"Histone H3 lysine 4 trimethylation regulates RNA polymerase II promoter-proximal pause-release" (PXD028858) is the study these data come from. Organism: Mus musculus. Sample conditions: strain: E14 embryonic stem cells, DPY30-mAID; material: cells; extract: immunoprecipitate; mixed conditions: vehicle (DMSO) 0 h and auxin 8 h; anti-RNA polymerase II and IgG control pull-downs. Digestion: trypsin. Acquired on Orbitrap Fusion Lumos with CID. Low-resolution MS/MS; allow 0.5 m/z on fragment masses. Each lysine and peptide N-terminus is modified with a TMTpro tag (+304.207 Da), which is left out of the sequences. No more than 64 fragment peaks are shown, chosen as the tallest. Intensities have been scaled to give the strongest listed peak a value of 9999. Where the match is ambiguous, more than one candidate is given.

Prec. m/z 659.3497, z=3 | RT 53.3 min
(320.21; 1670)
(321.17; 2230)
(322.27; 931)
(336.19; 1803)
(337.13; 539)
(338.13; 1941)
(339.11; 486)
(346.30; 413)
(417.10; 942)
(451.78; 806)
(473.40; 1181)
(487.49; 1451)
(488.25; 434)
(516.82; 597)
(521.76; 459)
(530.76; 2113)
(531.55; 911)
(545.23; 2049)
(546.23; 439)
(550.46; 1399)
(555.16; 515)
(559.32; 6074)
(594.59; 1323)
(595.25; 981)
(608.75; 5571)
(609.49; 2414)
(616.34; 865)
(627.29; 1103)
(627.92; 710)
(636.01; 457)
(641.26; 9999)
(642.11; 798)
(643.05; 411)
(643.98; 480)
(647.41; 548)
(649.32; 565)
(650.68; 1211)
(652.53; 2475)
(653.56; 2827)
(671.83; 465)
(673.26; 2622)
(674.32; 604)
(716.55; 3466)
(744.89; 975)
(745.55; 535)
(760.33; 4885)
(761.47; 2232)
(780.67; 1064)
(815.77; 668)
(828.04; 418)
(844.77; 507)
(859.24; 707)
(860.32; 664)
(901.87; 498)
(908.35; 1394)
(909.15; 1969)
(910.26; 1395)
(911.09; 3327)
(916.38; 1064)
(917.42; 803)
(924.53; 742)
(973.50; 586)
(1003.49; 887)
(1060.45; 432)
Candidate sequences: {"R(+14.02)GGGAAGGASGVSGAGAAGGGR": "likely, 80%"}
Observed mass: 1975.027 Da
Marked peaks: 559.32 b11²⁺, 608.75 b12²⁺, 760.33 y10, 716.55 b15²⁺, 653.56 precursor-H2O³⁺, 673.26 y9, 652.53 b13²⁺, 761.47 y10 iso1, 530.76 b10²⁺, 545.23 y7, 487.49 b9²⁺, 550.46 b11-H2O²⁺, 780.67 b17²⁺, 916.38 y12, 595.25 y16²⁺, 744.89 b16²⁺, 417.10 y5, 1003.49 y13, 616.34 y8, 451.78 b8²⁺, 917.42 y12 iso1, 674.32 y9 iso1, 973.50 b9, 546.23 y7 iso1, 1060.45 b10, 346.30 y4